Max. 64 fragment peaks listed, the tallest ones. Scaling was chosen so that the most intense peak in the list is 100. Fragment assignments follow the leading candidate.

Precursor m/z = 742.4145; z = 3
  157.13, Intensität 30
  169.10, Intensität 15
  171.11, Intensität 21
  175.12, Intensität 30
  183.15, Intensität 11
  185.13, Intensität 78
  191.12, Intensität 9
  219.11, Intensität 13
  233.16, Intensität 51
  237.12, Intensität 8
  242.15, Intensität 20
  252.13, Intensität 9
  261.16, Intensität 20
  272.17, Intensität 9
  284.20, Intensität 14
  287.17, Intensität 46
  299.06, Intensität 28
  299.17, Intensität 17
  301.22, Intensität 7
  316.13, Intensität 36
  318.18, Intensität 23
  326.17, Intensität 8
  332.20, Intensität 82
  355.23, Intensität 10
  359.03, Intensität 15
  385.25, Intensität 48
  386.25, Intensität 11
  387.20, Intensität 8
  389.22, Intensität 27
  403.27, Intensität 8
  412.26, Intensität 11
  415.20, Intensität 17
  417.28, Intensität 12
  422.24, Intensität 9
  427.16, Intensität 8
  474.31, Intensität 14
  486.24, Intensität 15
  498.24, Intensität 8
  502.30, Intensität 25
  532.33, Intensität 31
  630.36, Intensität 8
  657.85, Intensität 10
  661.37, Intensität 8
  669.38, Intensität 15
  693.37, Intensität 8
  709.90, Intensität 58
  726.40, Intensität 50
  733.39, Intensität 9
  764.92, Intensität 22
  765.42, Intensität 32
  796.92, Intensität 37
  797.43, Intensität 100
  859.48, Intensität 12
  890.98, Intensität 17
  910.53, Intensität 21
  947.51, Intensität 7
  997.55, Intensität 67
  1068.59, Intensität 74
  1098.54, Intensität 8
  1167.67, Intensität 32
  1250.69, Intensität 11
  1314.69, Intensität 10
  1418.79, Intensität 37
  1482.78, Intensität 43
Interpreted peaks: 332.20 [b3], 185.13 [b2], 1068.59 [y10], 997.55 [y9], 233.16 [int(FI-CO)], 726.40 [y6], 385.25 [y3], 1482.78 [y14], 1418.79 [y14-CH4SO], 796.92 [y15-H2O++], 316.13 [int(PAM[Oxidation])], 1167.67 [y11], 532.33 [y4], 157.13 [a2], 175.12 [y1], 389.22 [int(AFIG)], 502.30 [b5], 318.18 [int(FIG)], 171.11 [int(IG)], 910.53 [y8], 261.16 [int(FI)], 242.15 [int(LQ)], 299.17 [int(GLQ)], 415.20 [int(PAM[Oxidation]V)], 890.98 [y17++], 486.24 [int(PAM[Oxidation]VA)], 169.10 [int(PA)], 669.38 [y5], 284.20 [int(IGL)], 474.31 [a5], 219.11 [int(AF)], 1250.69 [y12-CH4SO], 412.26 [int(IGLQ)], 1314.69 [y12], 657.85 [y12++], 191.12 [int(AF-CO)], 661.37 [y13-CH4SO++], 693.37 [y13++], 947.51 [y18++]
ID: IAFIGLQPAM[Oxidation]VASLAGHFPIR [high]
Theoretical neutral mass: 2224.2191 Da; Precursor error: +1.2 ppm; Matched intensity: 70%; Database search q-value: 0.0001; Residues the ladder does not order: I1-A2, L6-Q7, L14-A15, P19-I20

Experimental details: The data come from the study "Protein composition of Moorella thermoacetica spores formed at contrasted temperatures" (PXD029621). Taxon: Moorella thermoacetica ATCC 39073. Experimental condition: strain: ATCC 39073; material: spores; treatment: sporulation at 55 °C; medium: meat liver agar; extract: total spore protein extract. Cleaved with trypsin. Spectra from Exactive Plus, fragmentation method HCD.